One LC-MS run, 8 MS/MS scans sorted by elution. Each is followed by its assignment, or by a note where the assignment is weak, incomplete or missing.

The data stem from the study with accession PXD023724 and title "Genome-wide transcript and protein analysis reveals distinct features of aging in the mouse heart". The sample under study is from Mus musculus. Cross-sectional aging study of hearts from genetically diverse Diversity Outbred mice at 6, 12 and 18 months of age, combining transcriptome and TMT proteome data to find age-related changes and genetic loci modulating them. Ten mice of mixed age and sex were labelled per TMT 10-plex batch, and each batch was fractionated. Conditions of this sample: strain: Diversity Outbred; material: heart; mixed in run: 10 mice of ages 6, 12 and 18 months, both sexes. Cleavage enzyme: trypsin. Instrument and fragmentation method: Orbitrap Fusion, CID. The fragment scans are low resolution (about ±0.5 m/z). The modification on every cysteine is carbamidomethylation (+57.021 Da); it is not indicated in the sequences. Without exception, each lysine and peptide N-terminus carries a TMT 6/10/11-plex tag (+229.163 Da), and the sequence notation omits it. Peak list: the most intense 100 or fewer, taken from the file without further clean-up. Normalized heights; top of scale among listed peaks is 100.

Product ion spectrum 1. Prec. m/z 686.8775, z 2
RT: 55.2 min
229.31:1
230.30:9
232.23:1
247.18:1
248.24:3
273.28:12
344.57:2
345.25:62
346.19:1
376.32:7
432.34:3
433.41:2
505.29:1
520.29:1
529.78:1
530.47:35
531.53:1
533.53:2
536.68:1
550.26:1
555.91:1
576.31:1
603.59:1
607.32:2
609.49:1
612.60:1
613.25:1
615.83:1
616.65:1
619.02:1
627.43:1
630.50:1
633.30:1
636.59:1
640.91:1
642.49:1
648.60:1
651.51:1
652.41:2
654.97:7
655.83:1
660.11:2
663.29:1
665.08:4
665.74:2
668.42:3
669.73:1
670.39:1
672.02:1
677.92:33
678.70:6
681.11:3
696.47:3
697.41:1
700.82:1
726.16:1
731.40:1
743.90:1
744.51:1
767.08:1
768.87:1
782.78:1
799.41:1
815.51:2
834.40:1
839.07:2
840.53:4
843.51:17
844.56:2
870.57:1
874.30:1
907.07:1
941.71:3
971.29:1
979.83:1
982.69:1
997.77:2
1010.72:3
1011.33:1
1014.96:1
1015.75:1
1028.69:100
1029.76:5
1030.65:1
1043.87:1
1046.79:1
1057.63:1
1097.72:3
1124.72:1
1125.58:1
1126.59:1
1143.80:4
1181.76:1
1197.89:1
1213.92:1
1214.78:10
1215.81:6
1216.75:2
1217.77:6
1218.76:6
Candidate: N(deam)STYFPGK
Match confidence: 0.99
Mods: deamidation on N1
Molecular formula: C58[13C]8H99N11[15N]2O18
Share of listed intensity explained: 66%
Bond coverage: 7 of 7
Protein match: Band 3 anion transport protein (Slc4a1, P04919)
Organism: Mus musculus
What each peak is: 345.25 (b1), 376.32 (y1), 432.34 (b2), 433.41 (y2), 530.47 (y3), 531.53 (y3 iso1), 533.53 (b3), 668.42 (a4), 677.92 (parent-H2O^2), 696.47 (b4), 697.41 (b4 iso1), 815.51 (a5), 840.53 (y5), 843.51 (b5), 844.56 (b5 iso1), 941.71 (y6), 1010.72 (y7-H2O), 1028.69 (y7), 1029.76 (y7 iso1)

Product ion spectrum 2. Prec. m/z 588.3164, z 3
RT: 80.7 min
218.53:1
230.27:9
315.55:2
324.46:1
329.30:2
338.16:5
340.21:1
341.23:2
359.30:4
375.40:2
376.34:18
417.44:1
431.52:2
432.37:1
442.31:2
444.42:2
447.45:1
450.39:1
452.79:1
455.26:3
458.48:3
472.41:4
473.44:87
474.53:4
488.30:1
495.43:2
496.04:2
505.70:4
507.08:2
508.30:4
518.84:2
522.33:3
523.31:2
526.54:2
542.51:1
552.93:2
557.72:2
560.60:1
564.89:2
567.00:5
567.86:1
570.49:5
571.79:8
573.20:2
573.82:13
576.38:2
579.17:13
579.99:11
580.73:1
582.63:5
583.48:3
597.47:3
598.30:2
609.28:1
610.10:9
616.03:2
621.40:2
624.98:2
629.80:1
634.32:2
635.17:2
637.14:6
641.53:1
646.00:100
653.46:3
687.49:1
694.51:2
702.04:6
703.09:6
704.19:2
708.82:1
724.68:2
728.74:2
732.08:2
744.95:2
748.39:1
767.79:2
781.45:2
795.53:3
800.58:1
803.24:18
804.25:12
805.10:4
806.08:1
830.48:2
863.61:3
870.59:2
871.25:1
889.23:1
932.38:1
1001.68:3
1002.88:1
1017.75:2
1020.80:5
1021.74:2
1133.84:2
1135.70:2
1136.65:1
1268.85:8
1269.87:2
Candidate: EYLLQYNDPK with a sodium ion in place of a proton (+21.982 Da) (unlocalised)
Match confidence: 0.90
Protein match: NADH dehydrogenase [ubiquinone] 1 beta subcomplex subunit 4 (Ndufb4, Q9CQC7)
Organism: Mus musculus
What each peak is: 376.34 (y1), 473.44 (y2), 474.53 (y2 iso1), 508.30 (y6^2), 522.33 (b2), 564.89 (y7^2), 610.10 (y3), 621.40 (y8^2), 646.00 (b8^2), 703.09 (y9^2), 1135.70 (b7-H2O), 1136.65 (b7-H2O iso1)

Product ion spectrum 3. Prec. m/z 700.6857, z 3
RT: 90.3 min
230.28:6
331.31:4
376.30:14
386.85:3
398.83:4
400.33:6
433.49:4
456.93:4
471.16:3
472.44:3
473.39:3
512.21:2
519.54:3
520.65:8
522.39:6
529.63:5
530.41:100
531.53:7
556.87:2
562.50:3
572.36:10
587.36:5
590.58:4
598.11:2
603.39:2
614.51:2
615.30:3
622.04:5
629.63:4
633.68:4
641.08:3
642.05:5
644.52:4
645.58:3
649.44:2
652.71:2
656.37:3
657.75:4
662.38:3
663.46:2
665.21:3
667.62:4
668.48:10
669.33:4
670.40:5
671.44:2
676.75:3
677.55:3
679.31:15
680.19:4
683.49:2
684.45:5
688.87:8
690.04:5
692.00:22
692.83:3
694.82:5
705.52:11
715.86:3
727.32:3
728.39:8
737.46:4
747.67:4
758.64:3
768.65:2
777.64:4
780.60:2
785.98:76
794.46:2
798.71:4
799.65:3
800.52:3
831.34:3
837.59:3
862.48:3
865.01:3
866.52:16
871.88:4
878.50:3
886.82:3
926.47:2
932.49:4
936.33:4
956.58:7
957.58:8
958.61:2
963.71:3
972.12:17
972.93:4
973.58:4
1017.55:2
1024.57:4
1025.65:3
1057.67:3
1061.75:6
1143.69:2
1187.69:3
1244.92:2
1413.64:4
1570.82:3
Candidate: TCVDINECVLDPGK and a sodium ion in place of a proton (+21.982 Da), position not fixed by the fragments
Match confidence: 0.90
Protein match: Fibrillin-1 (Fbn1, Q61554)
Organism: Mus musculus
What each peak is: 331.31 (b1), 376.30 (y1), 433.49 (y2), 530.41 (y3), 531.53 (y3 iso1), 572.36 (b3-H2O), 642.05 (y9^2), 705.52 (b4), 728.39 (b10^2), 758.64 (y5), 785.98 (b11^2), 932.49 (b6), 1017.55 (y7), 1570.82 (b11)

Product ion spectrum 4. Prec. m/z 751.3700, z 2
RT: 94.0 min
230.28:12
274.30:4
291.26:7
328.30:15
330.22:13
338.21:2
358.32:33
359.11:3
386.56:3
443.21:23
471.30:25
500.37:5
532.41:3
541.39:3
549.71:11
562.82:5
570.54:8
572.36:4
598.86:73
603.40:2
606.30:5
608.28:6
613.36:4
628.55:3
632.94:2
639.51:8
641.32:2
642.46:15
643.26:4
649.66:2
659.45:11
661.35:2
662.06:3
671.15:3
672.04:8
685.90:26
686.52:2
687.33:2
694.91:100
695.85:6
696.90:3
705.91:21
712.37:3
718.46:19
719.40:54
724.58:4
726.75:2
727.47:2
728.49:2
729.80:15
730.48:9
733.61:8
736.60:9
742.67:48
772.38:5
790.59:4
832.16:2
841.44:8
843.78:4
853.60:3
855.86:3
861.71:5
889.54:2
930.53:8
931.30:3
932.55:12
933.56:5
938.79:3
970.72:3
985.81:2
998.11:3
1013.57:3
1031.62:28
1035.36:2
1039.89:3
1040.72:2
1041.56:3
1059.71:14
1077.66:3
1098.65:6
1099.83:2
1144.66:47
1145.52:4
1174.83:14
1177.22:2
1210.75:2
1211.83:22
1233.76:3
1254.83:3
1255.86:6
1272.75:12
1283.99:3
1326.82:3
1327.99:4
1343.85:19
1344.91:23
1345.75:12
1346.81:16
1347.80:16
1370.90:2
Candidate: unassigned

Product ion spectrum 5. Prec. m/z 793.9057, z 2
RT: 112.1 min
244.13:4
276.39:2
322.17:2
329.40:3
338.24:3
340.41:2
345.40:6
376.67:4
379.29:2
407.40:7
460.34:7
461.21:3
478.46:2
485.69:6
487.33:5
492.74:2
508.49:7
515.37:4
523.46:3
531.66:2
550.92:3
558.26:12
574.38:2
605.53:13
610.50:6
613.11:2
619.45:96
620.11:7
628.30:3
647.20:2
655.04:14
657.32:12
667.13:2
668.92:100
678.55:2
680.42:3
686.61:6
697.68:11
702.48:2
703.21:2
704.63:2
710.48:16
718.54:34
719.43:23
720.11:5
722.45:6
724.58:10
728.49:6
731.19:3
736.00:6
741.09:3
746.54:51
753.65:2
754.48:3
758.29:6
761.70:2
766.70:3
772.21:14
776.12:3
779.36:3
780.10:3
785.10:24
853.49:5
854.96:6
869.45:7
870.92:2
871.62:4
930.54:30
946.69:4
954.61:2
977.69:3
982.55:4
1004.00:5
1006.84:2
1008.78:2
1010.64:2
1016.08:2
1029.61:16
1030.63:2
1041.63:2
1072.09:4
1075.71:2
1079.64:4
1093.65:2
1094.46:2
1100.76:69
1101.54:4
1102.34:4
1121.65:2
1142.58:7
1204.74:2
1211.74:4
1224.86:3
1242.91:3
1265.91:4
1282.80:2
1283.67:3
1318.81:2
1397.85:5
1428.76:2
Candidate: DYPLPDVAHVTM
Match confidence: 0.99
Mods: only the fixed ones
Molecular formula: C69[13C]4H112N15[15N]O21S
Share of listed intensity explained: 57%
Bond coverage: 10 of 11
Protein match: Cytochrome c oxidase subunit 4 isoform 1, mitochondrial (Cox4i1, P19783)
Organism: Mus musculus
What each peak is: 345.40 (b1), 487.33 (y4), 508.49 (b2), 558.26 (y5), 605.53 (b3), 619.45 (b9^2), 657.32 (y6), 668.92 (b10^2), 710.48 (b11-H2O^2), 718.54 (b4), 754.48 (y7-H2O), 772.21 (y7), 785.10 (parent-H2O^2), 869.45 (y8), 930.54 (b6), 982.55 (y9), 1029.61 (b7), 1030.63 (b7 iso1), 1079.64 (y10), 1100.76 (b8)

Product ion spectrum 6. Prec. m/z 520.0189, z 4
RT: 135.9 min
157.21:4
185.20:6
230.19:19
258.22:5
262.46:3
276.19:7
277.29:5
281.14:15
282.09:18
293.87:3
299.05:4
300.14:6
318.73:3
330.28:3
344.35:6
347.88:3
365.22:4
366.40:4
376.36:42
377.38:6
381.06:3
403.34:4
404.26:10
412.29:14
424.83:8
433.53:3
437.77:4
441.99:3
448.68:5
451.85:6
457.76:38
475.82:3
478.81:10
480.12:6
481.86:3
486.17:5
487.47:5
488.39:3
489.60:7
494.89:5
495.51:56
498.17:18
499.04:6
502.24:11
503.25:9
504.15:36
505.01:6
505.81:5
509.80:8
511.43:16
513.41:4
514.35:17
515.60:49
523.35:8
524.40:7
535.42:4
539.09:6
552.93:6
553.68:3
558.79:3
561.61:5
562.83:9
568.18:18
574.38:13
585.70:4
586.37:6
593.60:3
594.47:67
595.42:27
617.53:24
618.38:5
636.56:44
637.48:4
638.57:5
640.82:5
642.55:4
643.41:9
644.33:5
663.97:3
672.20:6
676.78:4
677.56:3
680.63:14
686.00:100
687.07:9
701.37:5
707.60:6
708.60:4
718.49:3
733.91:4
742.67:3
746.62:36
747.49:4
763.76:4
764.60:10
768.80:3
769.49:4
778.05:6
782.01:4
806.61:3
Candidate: NNGAGYFLEHLAFK plus a calcium ion in place of two protons (+37.947 Da), site not determined
Match confidence: 0.90
Protein match: Cytochrome b-c1 complex subunit 1, mitochondrial (Uqcrc1, Q9CZ13)
Organism: Mus musculus
What each peak is: 344.35 (b1), 376.36 (y1), 377.38 (y1 iso1), 498.17 (y10^3 or b3-NH3), 515.60 (parent-H2O^4), 523.35 (y2), 562.83 (y7^2), 586.37 (b4), 594.47 (y3), 595.42 (y3 iso1), 617.53 (b9^2), 636.56 (y8^2), 643.41 (b5), 644.33 (b5 iso1), 686.00 (b10^2), 707.60 (y4), 708.60 (y4 iso1), 746.62 (y10^2), 806.61 (b6)

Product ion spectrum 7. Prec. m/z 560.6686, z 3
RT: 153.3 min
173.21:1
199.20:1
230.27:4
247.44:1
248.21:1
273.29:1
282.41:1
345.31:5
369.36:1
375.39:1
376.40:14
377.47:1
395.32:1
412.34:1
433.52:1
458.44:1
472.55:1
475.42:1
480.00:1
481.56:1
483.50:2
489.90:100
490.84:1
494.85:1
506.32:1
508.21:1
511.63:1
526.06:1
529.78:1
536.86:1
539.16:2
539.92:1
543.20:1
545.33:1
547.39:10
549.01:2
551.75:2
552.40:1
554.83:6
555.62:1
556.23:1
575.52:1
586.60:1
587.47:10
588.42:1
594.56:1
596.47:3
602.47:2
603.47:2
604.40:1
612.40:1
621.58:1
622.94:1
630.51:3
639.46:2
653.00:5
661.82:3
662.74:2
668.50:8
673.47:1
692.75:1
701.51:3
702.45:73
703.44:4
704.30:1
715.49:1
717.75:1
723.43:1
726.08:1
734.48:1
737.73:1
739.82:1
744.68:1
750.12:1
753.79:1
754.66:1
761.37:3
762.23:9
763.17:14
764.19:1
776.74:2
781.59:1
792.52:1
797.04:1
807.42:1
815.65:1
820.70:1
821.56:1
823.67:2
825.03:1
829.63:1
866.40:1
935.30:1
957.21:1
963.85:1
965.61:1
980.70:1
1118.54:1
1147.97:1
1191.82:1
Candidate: unknown

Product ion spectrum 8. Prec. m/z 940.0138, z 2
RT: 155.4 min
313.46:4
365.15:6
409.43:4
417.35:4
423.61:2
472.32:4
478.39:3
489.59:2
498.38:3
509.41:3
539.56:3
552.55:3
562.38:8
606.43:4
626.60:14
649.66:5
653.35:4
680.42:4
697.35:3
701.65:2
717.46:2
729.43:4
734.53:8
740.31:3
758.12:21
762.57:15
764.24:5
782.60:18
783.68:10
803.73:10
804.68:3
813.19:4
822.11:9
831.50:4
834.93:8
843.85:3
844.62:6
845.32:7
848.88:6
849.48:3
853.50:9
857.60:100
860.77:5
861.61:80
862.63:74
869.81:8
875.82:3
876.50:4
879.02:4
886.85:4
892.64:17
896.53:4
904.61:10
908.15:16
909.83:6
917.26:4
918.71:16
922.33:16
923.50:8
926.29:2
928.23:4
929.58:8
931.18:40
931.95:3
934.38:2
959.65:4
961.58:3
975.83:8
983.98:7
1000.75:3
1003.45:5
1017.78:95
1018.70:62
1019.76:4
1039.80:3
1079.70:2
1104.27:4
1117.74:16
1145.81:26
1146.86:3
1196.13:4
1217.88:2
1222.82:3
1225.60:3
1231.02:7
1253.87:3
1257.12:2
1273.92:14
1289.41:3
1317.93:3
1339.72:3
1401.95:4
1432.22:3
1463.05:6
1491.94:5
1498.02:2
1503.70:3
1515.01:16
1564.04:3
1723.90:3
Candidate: FANSLVGVQQQLQAF
Match confidence: 0.99
Mods: only the fixed ones
Molecular formula: C83[13C]4H136N21[15N]O24
Share of listed intensity explained: 49%
Bond coverage: 9 of 14
Protein match: Spectrin beta chain, non-erythrocytic 1 (Sptbn1, Q62261)
Organism: Mus musculus
What each peak is: 478.39 (y4), 562.38 (b3), 606.43 (y5), 717.46 (y6-NH3), 734.53 (y6), 762.57 (b5), 861.61 (b6), 862.63 (y7), 918.71 (b7), 931.18 (parent-H2O^2), 961.58 (y8), 1017.78 (b8), 1018.70 (y9), 1019.76 (y9 iso1), 1117.74 (y10), 1145.81 (b9), 1146.86 (b9 iso1), 1273.92 (b10), 1317.93 (y12), 1401.95 (b11), 1498.02 (b12-NH3), 1515.01 (b12)